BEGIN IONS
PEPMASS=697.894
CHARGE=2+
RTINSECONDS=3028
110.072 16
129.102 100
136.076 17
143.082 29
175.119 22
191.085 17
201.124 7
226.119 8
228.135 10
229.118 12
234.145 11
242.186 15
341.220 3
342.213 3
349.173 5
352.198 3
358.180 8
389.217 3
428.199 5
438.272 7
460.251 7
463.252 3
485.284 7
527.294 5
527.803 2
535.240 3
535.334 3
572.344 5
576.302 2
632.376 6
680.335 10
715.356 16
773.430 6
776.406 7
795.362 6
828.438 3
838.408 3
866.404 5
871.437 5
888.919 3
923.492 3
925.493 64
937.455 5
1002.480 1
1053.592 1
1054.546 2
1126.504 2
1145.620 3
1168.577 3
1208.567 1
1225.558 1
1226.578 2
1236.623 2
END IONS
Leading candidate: IDLKPLPPMTNR
Confidence in the match: very high, 99%
Competing matches: none
Monoisotopic mass: 1393.7752 Da | Bonds covered: 6 of 11 | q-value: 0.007 | Organism: Mus musculus
Assignments:
925.493,y8
175.119,y1
715.356,y6
229.118,b2
358.180,y6 2+
201.124,a2
527.294,y9 2+
349.173,y6-H2O 2+
828.438,y7
463.252,y8 2+
1053.592,y9
Probable second peptide in the scan: RKYPLDPDTELMPPPPPK/3 at m/z 697.70, with y3 341.220, y4 438.272, y6 632.376, b6 773.430

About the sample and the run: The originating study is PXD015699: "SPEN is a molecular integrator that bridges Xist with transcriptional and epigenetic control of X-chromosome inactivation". Organism: Mus musculus. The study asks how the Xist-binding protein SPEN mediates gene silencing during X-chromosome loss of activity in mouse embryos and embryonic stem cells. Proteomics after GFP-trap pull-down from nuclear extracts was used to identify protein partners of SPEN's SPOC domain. Recorded for this sample: material: nuclear extract; extract: GFP-trap immunoprecipitate. Digestion was done with trypsin. Mass spectrometer: Q Exactive HF-X. Fragmentation method: HCD.